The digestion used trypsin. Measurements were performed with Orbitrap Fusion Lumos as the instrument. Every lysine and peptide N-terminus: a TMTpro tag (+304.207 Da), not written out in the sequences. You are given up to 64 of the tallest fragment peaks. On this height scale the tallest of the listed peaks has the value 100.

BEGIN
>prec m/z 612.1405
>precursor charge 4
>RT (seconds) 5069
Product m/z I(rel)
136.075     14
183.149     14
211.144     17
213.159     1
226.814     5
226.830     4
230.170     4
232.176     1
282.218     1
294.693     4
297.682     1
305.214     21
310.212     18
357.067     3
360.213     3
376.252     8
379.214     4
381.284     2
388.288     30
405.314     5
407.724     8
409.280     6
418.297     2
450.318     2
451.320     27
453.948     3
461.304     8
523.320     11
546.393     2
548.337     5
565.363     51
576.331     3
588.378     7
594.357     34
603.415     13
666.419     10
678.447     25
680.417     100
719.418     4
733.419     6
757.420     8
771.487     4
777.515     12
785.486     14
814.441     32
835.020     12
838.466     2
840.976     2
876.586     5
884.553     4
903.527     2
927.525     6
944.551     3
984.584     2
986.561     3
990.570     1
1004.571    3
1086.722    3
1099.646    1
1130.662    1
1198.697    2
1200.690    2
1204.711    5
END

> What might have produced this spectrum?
{"AFAYGLKPIVVINK": "secure"}

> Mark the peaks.
ion	m/z
b7(2+)	680.417
y2	565.363
b3	594.357
b5	814.441
y1	451.320
y3	678.447
tag ion	305.214
int PIV	310.212
int PI	211.144
int PI-CO	183.149
b9(2+)	785.486
immonium Y	136.075
int GLK	603.415
b10(2+)	835.020
y4	777.515
b2	523.320
b4	757.420
b1	376.252
int PIVV	409.280
b6	927.525
y2-NH3	548.337
y5	876.586
b11(2+)	884.553
y7	1086.722
int LK	546.393
int IV	213.159
Another precursor seems to contribute: LWEIGTIMHK, 3+, precursor 612.69. Ions: y2 588.378, y3 719.418, b3 733.419, b5 903.527, y6 990.570, b6 1004.571